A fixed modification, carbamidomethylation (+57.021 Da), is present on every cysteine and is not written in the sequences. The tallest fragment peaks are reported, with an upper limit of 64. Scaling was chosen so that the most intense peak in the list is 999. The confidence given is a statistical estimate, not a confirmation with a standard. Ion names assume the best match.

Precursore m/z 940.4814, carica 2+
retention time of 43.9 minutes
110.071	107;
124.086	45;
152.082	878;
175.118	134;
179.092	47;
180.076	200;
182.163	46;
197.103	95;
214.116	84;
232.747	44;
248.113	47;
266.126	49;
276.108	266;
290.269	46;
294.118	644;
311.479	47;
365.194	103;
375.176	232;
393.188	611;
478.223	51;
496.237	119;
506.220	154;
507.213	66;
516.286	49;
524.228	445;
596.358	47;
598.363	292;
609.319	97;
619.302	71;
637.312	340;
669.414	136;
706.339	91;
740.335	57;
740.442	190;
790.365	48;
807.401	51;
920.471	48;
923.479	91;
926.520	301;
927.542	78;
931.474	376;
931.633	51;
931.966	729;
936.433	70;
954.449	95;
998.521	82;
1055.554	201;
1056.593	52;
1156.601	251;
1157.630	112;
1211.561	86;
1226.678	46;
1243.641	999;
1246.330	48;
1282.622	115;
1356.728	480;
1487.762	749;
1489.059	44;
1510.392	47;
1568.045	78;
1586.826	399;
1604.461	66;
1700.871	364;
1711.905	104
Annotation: imm H = 110.07 | a1 = 152.08 | y1 = 175.12 | b1 = 180.08 | internal NV = 214.12 | a2 = 266.13 | b2-H2O = 276.11 | b2 = 294.12 | a3 = 365.19 | b3-H2O = 375.18 | b3 = 393.19 | a4 = 496.24 | b4-H2O = 506.22 | b4 = 524.23 | y5 = 598.36 | a5 = 609.32 | b5-H2O = 619.30 | b5 = 637.31 | y6 = 669.41 | b6-H2O = 706.34 | y7 = 740.44 | y8 = 926.52 | parent-H2O 2+ = 931.47 | parent-NH3 2+ = 931.97 | b8-H2O = 936.43 | y9 = 1055.55 | y10 = 1156.60 | b10 = 1211.56 | y11 = 1243.64 | y12 = 1356.73 | y13 = 1487.76 | y14 = 1586.83 | y15 = 1700.87
Possible identities:
#1 (ac)-HNVMISTEWAAPNVLR 90%
Modifications: acetylation on the N-terminus | Explained intensity: 84% | From protein: Methanethiol oxidase (SELENBP1, Q13228) | Position in protein: 196-211 | Taxon: Homo sapiens | Measured neutral mass: 1878.948 Da | Stretches of unproven order: P12-L15

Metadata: The material is from Homo sapiens. Digestion protease: trypsin. Fragmentation method: HCD.